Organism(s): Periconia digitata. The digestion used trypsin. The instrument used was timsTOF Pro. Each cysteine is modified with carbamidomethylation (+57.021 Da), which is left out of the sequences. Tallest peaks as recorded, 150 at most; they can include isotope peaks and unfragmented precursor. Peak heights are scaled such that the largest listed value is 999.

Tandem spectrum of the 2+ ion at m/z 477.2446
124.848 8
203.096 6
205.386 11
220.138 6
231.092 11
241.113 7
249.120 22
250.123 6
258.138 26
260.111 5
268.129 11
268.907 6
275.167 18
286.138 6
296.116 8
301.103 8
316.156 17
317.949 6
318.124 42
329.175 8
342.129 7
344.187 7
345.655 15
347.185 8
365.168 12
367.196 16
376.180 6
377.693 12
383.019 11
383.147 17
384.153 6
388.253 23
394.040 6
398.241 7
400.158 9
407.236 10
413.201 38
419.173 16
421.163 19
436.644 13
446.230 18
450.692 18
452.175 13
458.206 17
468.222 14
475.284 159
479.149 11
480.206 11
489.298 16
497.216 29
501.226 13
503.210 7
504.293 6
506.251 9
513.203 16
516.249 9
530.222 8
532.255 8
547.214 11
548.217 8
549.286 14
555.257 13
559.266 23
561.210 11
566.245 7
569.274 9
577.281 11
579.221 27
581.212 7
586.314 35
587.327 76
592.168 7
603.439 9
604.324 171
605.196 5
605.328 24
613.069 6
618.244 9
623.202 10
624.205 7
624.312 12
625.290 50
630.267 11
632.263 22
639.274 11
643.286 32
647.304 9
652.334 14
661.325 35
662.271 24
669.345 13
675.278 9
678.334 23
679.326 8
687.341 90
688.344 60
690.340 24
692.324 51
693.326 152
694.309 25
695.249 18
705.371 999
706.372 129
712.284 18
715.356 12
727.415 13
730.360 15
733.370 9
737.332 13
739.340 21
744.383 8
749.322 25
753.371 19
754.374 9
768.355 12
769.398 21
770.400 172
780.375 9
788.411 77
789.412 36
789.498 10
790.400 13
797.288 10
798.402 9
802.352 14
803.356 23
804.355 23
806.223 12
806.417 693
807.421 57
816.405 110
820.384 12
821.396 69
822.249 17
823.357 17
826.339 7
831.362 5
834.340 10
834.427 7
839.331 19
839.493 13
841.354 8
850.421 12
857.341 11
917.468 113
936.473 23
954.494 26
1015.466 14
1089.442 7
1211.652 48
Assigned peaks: 275.167 is y2 +QK; 388.253 is y3 +L; 475.284 is y4 +S; 604.324 is y5 +E; 705.371 is y6 +T; 806.417 is y7 +T; 249.120 is b2 +FT; 566.245 is b5 +TES; 679.326 is b6 +L; 258.138 is y2-NH3; 586.314 is y5-H2O; 344.187 is y6-H2O^2+; 788.411 is y7-H2O; 318.124 is int TES; 419.173 is int TTES; 250.123 is b2 isotope; 605.328 is y5 isotope; 706.372 is y6 isotope; 789.412 is y7-H2O isotope; 807.421 is y7 isotope
Top hit: FTTESLQK (prob. 0.99)
Molecular formula: C42H68N10O15 | Monoisotopic mass: 952.4866 Da | Mass error: -12.5 ppm | Explained intensity: 50% | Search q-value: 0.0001 | From protein: Eukaryotic translation initiation factor 3 subunit H (PDIGIT_LOCUS1080, A0A9W4U2Z4) | Organism: Periconia digitata | Observed mass: 952.475 Da | Residues the ladder does not order: Q7-K8